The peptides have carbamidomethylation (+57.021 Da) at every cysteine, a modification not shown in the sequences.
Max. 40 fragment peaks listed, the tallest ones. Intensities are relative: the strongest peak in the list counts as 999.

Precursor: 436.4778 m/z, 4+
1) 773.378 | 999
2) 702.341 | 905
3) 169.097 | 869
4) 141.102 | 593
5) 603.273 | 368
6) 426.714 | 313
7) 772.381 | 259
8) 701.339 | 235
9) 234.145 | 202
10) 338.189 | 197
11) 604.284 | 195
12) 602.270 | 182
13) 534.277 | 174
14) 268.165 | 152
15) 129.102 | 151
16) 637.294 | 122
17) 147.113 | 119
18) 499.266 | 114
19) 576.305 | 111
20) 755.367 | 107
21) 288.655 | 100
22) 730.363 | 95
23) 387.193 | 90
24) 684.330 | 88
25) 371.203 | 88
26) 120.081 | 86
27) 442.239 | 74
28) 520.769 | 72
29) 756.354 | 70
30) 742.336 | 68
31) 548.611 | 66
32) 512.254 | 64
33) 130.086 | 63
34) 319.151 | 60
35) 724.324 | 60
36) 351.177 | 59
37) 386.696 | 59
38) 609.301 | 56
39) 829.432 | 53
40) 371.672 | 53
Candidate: VGGRWFPAVCAHSK(+43.01)K - 25%; or (+43.01)-VGGRWFPAVCAHSKK - 10%; or none of these - 65%
Peak identities (best match): 147.113 [y1], 773.378 [y6], 387.193 [y6(2+)], 520.769 [y9(2+)], 548.611 [y14(3+)], 130.086 [y1-17], 755.367 [y6-18], 512.254 [y9-17(2+)], 129.102 [a2], 268.165 [internal PAV], 120.081 [F immonium]

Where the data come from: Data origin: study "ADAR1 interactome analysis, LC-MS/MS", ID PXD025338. Sampled organism(s): Homo sapiens. Conditions of this sample: strain: HEK-293T; material: cells. The peptides result from digestion with trypsin. Recorded with HCD fragmentation (instrument: Q Exactive).